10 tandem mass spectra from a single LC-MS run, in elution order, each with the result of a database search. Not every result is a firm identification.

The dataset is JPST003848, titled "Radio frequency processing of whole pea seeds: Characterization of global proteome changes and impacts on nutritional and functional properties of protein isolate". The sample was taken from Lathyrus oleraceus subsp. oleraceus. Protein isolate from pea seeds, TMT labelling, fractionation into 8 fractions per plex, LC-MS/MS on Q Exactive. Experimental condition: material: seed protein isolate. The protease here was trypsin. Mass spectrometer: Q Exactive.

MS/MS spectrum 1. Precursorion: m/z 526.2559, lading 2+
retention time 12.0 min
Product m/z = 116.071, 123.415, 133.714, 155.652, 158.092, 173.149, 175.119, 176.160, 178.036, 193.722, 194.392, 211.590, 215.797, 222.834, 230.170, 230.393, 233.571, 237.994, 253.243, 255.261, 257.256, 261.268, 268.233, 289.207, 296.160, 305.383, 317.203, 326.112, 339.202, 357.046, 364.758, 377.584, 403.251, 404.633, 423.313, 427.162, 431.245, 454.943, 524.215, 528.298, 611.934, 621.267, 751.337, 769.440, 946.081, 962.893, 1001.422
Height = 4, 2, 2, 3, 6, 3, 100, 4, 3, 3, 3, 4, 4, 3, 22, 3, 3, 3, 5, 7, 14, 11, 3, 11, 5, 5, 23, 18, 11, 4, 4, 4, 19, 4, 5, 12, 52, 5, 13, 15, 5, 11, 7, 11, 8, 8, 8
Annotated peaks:
m/z 175.119: y1 +R
m/z 326.112: y2 +C[+47.9847]
m/z 427.162: y3 +T
m/z 524.215: y4 +P
m/z 621.267: y5 +P
m/z 317.203: b1 +[+229.1629]-S
m/z 431.245: b2 +N
m/z 528.298: b3 +P
m/z 158.092: y1-NH3
m/z 289.207: a1
m/z 403.251: a2
m/z 296.160: internal-PPT
m/z 230.170: tag ion
Suggested sequence: [+229.1629]-SNPPTC[+47.9847]R
Match confidence: low, 40%
Observed mass: 1050.497 Da

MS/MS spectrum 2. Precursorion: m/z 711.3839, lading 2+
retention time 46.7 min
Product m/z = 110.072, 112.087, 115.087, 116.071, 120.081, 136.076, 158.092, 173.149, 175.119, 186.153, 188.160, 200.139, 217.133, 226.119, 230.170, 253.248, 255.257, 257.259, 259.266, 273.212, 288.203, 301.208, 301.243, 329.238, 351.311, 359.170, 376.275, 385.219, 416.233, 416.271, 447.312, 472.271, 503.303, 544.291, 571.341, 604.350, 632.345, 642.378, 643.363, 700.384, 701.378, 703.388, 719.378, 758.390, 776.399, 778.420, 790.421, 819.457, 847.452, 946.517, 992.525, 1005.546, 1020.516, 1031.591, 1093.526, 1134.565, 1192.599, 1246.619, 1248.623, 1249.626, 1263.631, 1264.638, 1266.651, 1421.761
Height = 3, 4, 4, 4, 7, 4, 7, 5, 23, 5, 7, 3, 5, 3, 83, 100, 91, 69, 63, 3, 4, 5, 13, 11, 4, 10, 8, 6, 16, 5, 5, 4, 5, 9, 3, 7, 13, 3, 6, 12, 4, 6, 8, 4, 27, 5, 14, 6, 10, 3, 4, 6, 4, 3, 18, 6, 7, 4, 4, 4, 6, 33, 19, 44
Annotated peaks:
m/z 175.119: y1 +R
m/z 288.203: y2 +L
m/z 703.388: y6
m/z 790.421: y7 +S
m/z 1093.526: y10 +SSE
m/z 329.238: b1 +[TMT6plex]-V
m/z 416.271: b2 +S
m/z 503.303: b3 +S
m/z 632.345: b4 +E
m/z 719.378: b5 +S
m/z 776.399: b6 +G
m/z 1020.516: b8 +PF
m/z 1134.565: b9 +N
m/z 158.092: y1-NH3
m/z 385.219: y3-NH3
m/z 758.390: b6-H2O
m/z 301.243: a1
m/z 604.350: a4
m/z 992.525: a8
m/z 1421.761: parent
m/z 359.170: internal-PFN
m/z 112.087: imm(R-NH3)
m/z 120.081: imm(F)
m/z 230.170: tag ion
Suggested sequence: [TMT6plex]-VSSESGPFNLR
Match confidence: high, 99%
PTMs: a TMT 6/10/11-plex tag on the N-terminus | Precursor error: +1.3 ppm | Backbone bonds with an ion: 9 of 10 | Observed mass: 1420.753 Da

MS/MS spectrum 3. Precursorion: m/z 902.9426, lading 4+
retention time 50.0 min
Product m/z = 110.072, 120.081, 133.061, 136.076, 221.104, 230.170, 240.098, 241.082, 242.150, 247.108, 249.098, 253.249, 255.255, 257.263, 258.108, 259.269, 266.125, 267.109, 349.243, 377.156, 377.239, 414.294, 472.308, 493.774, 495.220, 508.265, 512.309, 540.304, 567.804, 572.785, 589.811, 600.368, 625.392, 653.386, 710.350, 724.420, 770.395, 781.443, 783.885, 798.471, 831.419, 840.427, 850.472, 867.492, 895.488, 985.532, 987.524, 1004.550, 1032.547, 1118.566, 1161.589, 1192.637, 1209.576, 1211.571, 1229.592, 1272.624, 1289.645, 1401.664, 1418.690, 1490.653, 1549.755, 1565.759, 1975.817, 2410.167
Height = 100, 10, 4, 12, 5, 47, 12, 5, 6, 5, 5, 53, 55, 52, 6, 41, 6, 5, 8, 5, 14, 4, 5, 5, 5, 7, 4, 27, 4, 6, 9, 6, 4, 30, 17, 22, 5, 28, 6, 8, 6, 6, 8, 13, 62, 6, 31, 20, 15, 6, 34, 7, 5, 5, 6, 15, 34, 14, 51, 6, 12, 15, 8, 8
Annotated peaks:
m/z 133.061: y1 +N
m/z 1118.566: y8
m/z 377.239: b1 +[TMT6plex]-F
m/z 540.304: b2 +Y
m/z 653.386: b3 +L
m/z 724.420: b4 +A
m/z 781.443: b5 +G
m/z 895.488: b6 +N
m/z 1032.547: b7 +H
m/z 1161.589: b8 +E
m/z 1289.645: b9 +Q
m/z 1418.690: b10 +E
m/z 1565.759: b11 +F
m/z 1229.592: y9-NH3
m/z 508.265: b7-NH3++
m/z 572.785: b8-NH3++
m/z 1272.624: b9-NH3
m/z 1401.664: b10-NH3
m/z 831.419: b12-NH3++
m/z 349.243: a1
m/z 512.309: a2
m/z 625.392: a3
m/z 867.492: a6
m/z 1004.550: a7
m/z 240.098: internal-EQ-H2O
m/z 242.150: internal-LQ
m/z 249.098: internal-HE-H2O
m/z 258.108: internal-EQ
m/z 266.125: internal-QH
m/z 267.109: internal-HE
m/z 472.308: internal-GGK[TMT6plex]
m/z 600.368: internal-QGGK[TMT6plex]
m/z 110.072: imm(H)
m/z 120.081: imm(F)
m/z 136.076: imm(Y)
m/z 230.170: tag ion
Suggested sequence: [TMT6plex]-FYLAGNHEQEFLQYQHQQGGK[TMT6plex]QEQEN
Match confidence: high, 99%
PTMs: a TMT 6/10/11-plex tag on the N-terminus and a TMT 6/10/11-plex tag on K21 | Precursor error: -2.0 ppm | Backbone bonds with an ion: 13 of 25 | Observed mass: 3607.741 Da

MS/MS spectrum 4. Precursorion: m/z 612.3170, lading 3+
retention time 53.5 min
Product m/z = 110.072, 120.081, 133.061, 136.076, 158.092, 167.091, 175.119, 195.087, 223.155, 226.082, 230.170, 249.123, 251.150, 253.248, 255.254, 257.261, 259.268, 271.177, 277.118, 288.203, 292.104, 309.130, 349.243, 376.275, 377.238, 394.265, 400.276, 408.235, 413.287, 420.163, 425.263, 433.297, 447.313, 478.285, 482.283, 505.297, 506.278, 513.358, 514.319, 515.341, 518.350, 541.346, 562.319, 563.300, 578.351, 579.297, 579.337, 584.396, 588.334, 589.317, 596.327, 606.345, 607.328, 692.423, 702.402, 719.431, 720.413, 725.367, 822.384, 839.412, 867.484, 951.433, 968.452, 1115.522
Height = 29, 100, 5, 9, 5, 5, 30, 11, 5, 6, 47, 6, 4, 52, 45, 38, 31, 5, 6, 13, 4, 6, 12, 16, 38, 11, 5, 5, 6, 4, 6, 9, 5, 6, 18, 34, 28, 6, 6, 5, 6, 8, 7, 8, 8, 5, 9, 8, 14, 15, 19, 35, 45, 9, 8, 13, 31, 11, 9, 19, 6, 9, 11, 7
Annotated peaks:
m/z 175.119: y1 +R
m/z 288.203: y2 +I
m/z 425.263: y3 +H
m/z 482.283: y4 +G
m/z 596.327: y5 +N
m/z 725.367: y6 +E
m/z 839.412: y7 +N
m/z 968.452: y8 +E
m/z 1115.522: y9 +F
m/z 377.238: b1 +[TMT6plex]-F
m/z 506.278: b2 +Q[Deamidated]
m/z 607.328: b3 +T
m/z 720.413: b4 +L
m/z 867.484: b5 +F
m/z 158.092: y1-NH3
m/z 271.177: y2-NH3
m/z 408.235: y3-NH3
m/z 579.297: y5-NH3
m/z 822.384: y7-NH3
m/z 951.433: y8-NH3
m/z 589.317: b3-H2O
m/z 702.402: b4-H2O
m/z 349.243: a1
m/z 478.285: a2
m/z 579.337: a3
m/z 167.091: internal-GH-CO
m/z 195.087: internal-GH
m/z 223.155: internal-HI-CO
m/z 249.123: internal-FE-CO
m/z 251.150: internal-HI
m/z 277.118: internal-FE
m/z 309.130: internal-NGH
m/z 110.072: imm(H)
m/z 120.081: imm(F)
m/z 230.170: tag ion
Suggested sequence: [TMT6plex]-FQ[Deamidated]TLFENENGHIR
Match confidence: medium, 75%
Alternatives: [TMT6plex]-FQTLFENENGHIR via the M+1 peak, very low, 10%
Observed mass: 1833.929 Da

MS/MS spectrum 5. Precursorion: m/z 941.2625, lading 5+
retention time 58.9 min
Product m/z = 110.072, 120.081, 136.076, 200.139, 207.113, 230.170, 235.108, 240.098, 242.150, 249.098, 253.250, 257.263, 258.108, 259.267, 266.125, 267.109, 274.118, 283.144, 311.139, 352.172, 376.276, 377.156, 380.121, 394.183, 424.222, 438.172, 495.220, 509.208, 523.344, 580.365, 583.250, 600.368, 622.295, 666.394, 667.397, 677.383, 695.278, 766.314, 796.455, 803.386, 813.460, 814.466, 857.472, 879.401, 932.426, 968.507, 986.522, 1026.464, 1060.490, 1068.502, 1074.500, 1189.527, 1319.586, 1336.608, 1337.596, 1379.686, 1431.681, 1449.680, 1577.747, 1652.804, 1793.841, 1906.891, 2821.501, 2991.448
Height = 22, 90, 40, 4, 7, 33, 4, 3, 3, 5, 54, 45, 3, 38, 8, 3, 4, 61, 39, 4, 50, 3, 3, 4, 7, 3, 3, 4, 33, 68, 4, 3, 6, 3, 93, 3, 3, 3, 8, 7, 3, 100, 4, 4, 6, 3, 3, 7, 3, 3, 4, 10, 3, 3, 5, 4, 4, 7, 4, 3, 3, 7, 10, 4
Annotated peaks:
m/z 376.276: y1 +K[TMT6plex]
m/z 523.344: y2 +F
m/z 580.365: y3 +G
m/z 667.397: y4 +S
m/z 814.466: y5 +F
m/z 311.139: b2 +FY
m/z 424.222: b3 +L
m/z 803.386: b7
m/z 932.426: b8 +E
m/z 1060.490: b9 +Q
m/z 1189.527: b10 +E
m/z 1449.680: b12 +FL
m/z 1577.747: b13 +Q
m/z 796.455: y5-H2O
m/z 1431.681: b12-H2O
m/z 283.144: a2
m/z 207.113: internal-FS-CO
m/z 235.108: internal-FS
m/z 240.098: internal-EQ-H2O
m/z 242.150: internal-LQ
m/z 249.098: internal-HE-H2O
m/z 258.108: internal-EQ
m/z 266.125: internal-QH
m/z 267.109: internal-HE
m/z 394.183: internal-QHQ
m/z 438.172: internal-GNHE
m/z 509.208: internal-NHEQ
m/z 600.368: internal-QGGK[TMT6plex]
m/z 110.072: imm(H)
m/z 120.081: imm(F)
m/z 136.076: imm(Y)
m/z 230.170: tag ion
Suggested sequence: FYLAGNHEQEFLQYQHQQGGK[TMT6plex]QEQENEGNNIFSGFK[TMT6plex]
Match confidence: fairly high, 90%
PTMs: a TMT 6/10/11-plex tag on K21 and a TMT 6/10/11-plex tag on K36 | Precursor error: +1.8 ppm | Backbone bonds with an ion: 13 of 35 | Observed mass: 4701.276 Da

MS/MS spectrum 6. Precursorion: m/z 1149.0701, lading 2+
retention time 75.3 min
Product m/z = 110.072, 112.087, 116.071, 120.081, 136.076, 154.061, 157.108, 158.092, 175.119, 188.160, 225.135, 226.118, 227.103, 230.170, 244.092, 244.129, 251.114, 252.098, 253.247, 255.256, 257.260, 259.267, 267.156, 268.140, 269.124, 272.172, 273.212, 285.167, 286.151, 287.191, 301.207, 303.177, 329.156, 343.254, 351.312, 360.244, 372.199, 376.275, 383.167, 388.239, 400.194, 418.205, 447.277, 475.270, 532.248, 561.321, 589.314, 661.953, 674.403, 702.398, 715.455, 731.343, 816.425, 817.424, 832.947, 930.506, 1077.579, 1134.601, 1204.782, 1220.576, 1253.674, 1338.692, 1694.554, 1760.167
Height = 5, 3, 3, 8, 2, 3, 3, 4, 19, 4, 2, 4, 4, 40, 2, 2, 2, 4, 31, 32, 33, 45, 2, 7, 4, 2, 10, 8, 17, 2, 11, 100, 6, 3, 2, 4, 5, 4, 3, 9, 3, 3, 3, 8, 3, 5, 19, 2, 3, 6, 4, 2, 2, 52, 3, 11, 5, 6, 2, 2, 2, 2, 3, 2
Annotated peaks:
m/z 175.119: y1 +R
m/z 303.177: y2 +Q
m/z 418.205: y3 +N[Deamidated]
m/z 532.248: y4 +N
m/z 1220.576: y11
m/z 301.207: b1 +[TMT6plex]-A
m/z 388.239: b2 +S
m/z 475.270: b3 +S
m/z 589.314: b4 +N
m/z 702.398: b5 +L
m/z 817.424: b6 +D
m/z 930.506: b7 +L
m/z 1077.579: b8 +F
m/z 1134.601: b9 +G
m/z 1338.692: b11 +FG
m/z 157.108: y1-H2O
m/z 158.092: y1-NH3
m/z 285.167: y2-H2O
m/z 286.151: y2-NH3
m/z 400.194: y3-H2O
m/z 273.212: a1
m/z 360.244: a2
m/z 447.277: a3
m/z 561.321: a4
m/z 674.403: a5
m/z 244.092: internal-EN
m/z 112.087: imm(R-NH3)
m/z 120.081: imm(F)
m/z 230.170: tag ion
Suggested sequence: [TMT6plex]-ASSNLDLFGFGINAENN[Deamidated]QR
Match confidence: high, 99%
PTMs: a TMT 6/10/11-plex tag on the N-terminus and deamidation on N17 | Precursor error: -1.3 ppm | Backbone bonds with an ion: 14 of 18 | Protein: Cupin type-1 domain-containing protein (KIW84_056125, A0A9D5AGJ1) | Protein positions: 377-395 | Observed mass: 2296.126 Da

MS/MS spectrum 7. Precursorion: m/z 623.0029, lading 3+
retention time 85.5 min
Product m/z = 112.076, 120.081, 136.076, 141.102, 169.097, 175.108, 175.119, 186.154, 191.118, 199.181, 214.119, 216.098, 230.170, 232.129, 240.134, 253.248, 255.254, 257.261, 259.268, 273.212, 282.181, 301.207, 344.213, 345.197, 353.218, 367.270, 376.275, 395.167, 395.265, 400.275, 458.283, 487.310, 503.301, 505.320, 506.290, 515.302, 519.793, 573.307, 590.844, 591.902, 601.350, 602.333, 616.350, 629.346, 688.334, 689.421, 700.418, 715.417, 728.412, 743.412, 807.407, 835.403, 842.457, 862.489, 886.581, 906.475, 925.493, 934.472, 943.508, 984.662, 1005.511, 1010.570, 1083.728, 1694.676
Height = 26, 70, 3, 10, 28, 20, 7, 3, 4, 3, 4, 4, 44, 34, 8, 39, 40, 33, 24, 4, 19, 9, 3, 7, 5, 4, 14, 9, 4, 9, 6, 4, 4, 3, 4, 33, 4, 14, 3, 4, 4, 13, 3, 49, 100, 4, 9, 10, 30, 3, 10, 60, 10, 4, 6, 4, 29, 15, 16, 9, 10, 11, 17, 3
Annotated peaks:
m/z 376.275: y1 +K[TMT6plex]
m/z 505.320: y2 +E
m/z 602.333: y3 +N[Ammonia-loss]
m/z 715.417: y4 +I
m/z 862.489: y5 +F
m/z 345.197: b1 +[TMT6plex]-D
m/z 458.283: b2 +L
m/z 573.307: b3 +D
m/z 688.334: b4 +D
m/z 835.403: b5 +F
m/z 934.472: b6 +V
m/z 1005.511: b7 +A
m/z 487.310: y2-H2O
m/z 807.407: a5
m/z 906.475: a6
m/z 120.081: imm(F)
m/z 230.170: tag ion
Suggested sequence: [TMT6plex]-DLDDFVAFIN[Ammonia-loss]EK[TMT6plex]
Match confidence: medium, 70%
Observed mass: 1865.987 Da

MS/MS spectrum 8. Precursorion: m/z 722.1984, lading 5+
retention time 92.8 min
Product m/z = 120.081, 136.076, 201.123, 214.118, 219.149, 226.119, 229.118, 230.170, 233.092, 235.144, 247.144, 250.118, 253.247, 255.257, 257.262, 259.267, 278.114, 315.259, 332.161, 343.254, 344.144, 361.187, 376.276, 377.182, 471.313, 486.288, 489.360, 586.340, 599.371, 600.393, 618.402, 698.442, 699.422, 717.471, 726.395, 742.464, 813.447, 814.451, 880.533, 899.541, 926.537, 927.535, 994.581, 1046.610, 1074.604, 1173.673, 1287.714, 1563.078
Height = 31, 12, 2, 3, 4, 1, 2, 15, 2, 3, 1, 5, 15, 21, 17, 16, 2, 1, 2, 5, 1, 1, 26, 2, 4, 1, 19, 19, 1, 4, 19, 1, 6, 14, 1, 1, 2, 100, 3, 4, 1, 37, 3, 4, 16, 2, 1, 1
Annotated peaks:
m/z 343.254: b1 +[TMT6plex]-L
m/z 471.313: b2 +Q
m/z 586.340: b3 +D
m/z 699.422: b4 +L
m/z 814.451: b5 +D
m/z 927.535: b6 +I
m/z 1074.604: b7 +F
m/z 1173.673: b8 +V
m/z 1287.714: b9 +N
m/z 315.259: a1
m/z 899.541: a6
m/z 1046.610: a7
m/z 201.123: internal-SL
m/z 214.118: internal-VN
m/z 219.149: internal-FV-CO
m/z 229.118: internal-DL
m/z 247.144: internal-FV
m/z 250.118: internal-NY-CO
m/z 278.114: internal-NY
m/z 344.144: internal-DLD
m/z 361.187: internal-FVN
m/z 377.182: internal-VNY
m/z 600.393: internal-EIK[TMT6plex]
m/z 120.081: imm(F)
m/z 136.076: imm(Y)
m/z 230.170: tag ion
Suggested sequence: [TMT6plex]-LQDLDIFVNYVEIK[TMT6plex]EGSLWLPHYNSR
Match confidence: fairly high, 90%
PTMs: a TMT 6/10/11-plex tag on the N-terminus and a TMT 6/10/11-plex tag on K14 | Precursor error: +7.4 ppm | Backbone bonds with an ion: 9 of 25 | Protein: Provicilin (P02855) | Protein positions: 93-118 | Observed mass: 3605.956 Da

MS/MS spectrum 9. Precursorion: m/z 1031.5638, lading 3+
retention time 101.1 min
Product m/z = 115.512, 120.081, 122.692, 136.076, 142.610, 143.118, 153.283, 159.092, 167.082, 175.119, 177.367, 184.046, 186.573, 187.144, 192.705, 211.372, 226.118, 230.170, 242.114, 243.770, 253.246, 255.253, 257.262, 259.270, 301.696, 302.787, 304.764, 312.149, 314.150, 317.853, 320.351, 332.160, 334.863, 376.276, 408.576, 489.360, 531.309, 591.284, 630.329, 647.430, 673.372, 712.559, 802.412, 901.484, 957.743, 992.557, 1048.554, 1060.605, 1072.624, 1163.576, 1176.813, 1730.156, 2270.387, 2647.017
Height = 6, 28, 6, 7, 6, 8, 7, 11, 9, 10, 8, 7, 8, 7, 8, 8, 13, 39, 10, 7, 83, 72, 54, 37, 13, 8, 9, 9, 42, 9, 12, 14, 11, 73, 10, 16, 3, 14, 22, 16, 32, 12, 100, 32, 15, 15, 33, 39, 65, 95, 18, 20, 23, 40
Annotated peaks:
m/z 376.276: y1 +K[TMT6plex]
m/z 489.360: y2 +I
m/z 647.430: y4 +SA
m/z 1072.624: y9
m/z 673.372: b4
m/z 802.412: b5 +E
m/z 901.484: b6 +V
m/z 1048.554: b7 +F
m/z 1163.576: b8 +D
m/z 226.118: internal-PGA
m/z 314.150: internal-PFS-H2O
m/z 332.160: internal-PFS
m/z 120.081: imm(F)
m/z 230.170: tag ion
Suggested sequence: [TMT6plex]-NTEVEVFDPFSILGLEPGAAESAIK[TMT6plex] via the M+1 peak
Match confidence: fairly high, 90%
PTMs: a TMT 6/10/11-plex tag on the N-terminus and a TMT 6/10/11-plex tag on K25 | Backbone bonds with an ion: 9 of 24 | Protein: DnaJ protein erdj2a (KIW84_013843, A0A9D5BL94) | Protein positions: 92-116 | Observed mass: 3091.670 Da (M+1 peak)

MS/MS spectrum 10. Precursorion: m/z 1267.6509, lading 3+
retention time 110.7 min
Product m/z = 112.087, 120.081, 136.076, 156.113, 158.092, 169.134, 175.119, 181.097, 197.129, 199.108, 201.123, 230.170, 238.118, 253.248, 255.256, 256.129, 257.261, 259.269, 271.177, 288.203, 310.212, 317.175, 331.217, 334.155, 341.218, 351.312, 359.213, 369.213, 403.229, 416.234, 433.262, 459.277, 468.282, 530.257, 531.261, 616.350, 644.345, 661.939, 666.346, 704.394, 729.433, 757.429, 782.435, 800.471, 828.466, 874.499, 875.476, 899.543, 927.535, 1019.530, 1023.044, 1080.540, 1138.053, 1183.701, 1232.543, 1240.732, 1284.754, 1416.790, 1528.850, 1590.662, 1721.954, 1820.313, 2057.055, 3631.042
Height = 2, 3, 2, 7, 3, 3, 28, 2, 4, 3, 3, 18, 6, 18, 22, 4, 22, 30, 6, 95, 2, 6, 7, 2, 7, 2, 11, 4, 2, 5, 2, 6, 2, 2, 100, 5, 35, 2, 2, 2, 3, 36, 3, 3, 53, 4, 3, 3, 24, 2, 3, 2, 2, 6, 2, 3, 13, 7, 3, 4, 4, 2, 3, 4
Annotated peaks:
m/z 175.119: y1 +R
m/z 288.203: y2 +L
m/z 828.466: b5
m/z 927.535: b6 +V
m/z 704.394: b10++
m/z 782.435: b12++ +GV
m/z 158.092: y1-NH3
m/z 271.177: y2-NH3
m/z 800.471: a5
m/z 899.543: a6
m/z 112.087: imm(R-NH3)
m/z 120.081: imm(F)
m/z 136.076: imm(Y)
m/z 230.170: tag ion
Suggested sequence: [TMT6plex]-LHHPNVVAFYGVVLDGP[Oxidation]GGSVATVTEYMVNGSLR
Match confidence: very low, 30%
Alternatives: [TMT6plex]-LHHPNVVAFYGVVLDGPGGSVATVTEYM[Oxidation]VNGSLR, very low, 30%
Observed mass: 3799.931 Da